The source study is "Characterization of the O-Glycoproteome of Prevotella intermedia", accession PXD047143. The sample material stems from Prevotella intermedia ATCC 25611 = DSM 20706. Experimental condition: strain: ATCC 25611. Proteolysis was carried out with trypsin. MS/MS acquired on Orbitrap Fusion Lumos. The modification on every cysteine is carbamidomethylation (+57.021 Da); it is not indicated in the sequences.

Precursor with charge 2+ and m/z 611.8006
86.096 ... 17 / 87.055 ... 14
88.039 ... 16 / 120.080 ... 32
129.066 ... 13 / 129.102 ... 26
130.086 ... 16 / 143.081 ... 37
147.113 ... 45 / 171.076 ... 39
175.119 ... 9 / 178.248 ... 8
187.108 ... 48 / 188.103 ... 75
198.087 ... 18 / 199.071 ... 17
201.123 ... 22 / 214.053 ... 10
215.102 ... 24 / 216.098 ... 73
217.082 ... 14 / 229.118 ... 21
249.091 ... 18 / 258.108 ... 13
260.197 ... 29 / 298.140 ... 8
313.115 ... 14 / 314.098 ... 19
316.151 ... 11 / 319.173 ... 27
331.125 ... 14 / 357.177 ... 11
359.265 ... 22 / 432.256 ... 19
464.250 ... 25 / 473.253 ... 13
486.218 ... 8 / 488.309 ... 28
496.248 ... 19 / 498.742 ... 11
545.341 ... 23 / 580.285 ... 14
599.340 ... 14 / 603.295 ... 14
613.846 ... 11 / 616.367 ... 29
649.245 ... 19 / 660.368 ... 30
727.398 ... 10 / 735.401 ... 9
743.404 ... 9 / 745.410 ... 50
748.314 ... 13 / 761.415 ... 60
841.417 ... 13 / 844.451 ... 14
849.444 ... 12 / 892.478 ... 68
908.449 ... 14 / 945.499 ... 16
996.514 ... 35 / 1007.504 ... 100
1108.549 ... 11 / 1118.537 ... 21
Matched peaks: 147.113: y1+, 260.197: y2+, 359.265: y3+, 488.309: y4+, 616.367: y5+, 745.410: y6+, 892.478: y7+, 1007.504: y8+, 1108.549: y9+, 216.098: b2+, 331.125: b3+, 129.102: y1-H2O+, 130.086: y1-NH3+, 599.340: y5-NH3+, 727.398: y6-H2O+, 198.087: b2-H2O+, 199.071: b2-NH3+, 313.115: b3-H2O+, 314.098: b3-NH3+, 87.055: a1+, 188.103: a2+, 201.123: EV-CO internal, 217.082: TD internal, 229.118: EV internal, 258.108: EQ internal, 357.177: QEV internal, 486.218: EQEV internal, 86.096: immonium L/I, 88.039: immonium D, 120.080: immonium F
Proposed peptide: NTDFEQEVLK (prob. 99%)
Mods: none | Elemental formula: C53H83N13O20 | Share of listed intensity explained: 56% | Backbone bonds with an ion: 9 of 9 | Precursor neutral mass: 1221.587 Da
Further peaks fit a co-eluting peptide: DVTM[Oxidation]TDLISGR [z=2] - 175.119: y1+, 215.102: b2+, 316.151: b3+, 319.173: y3+, 432.256: y4+, 545.341: y5+, 660.368: y6+, 761.415: y7+, 908.449: y8+